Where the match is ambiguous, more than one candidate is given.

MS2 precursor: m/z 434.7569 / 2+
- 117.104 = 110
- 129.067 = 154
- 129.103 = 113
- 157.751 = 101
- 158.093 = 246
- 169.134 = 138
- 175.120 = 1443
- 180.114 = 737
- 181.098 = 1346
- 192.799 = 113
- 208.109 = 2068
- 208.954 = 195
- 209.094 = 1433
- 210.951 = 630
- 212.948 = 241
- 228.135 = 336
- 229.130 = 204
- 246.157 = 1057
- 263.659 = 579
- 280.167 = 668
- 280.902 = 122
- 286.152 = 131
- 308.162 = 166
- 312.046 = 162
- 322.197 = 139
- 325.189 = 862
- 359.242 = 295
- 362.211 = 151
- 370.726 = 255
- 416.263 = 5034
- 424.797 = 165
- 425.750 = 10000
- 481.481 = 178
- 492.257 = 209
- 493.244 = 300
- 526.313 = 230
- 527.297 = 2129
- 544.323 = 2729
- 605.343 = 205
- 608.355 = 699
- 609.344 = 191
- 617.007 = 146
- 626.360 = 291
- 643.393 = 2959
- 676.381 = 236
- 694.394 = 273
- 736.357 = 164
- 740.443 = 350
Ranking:
- QPVQGLAR: high, 99%
Mods: none | Error: +7.6 ppm | Cleavages seen: 7 of 7 | Measured neutral mass: 867.499 Da | Order not shown by the fragments: none
Marked peaks: y1-NH3 (158.09) | y1 (175.12) | b2-H2O (208.11) | b2-NH3 (209.09) | int. VQ (228.14) | y2-NH3 (229.13) | y2 (246.16) | b3-NH3 (308.16) | y6++ (322.20) | b3 (325.19) | y3 (359.24) | y7-NH3++ (362.21) | y7++ (370.73) | y4 (416.26) | parent-H2O++ (425.75) | b5-H2O (492.26) | b5-NH3 (493.24) | y5-NH3 (527.30) | y5 (544.32) | b6-H2O (605.34) | y6-NH3 (626.36) | y6 (643.39) | b7-H2O (676.38) | b7 (694.39) | y7 (740.44)

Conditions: The analysed material came from Homo sapiens. For these spectra the fragmentation method was HCD.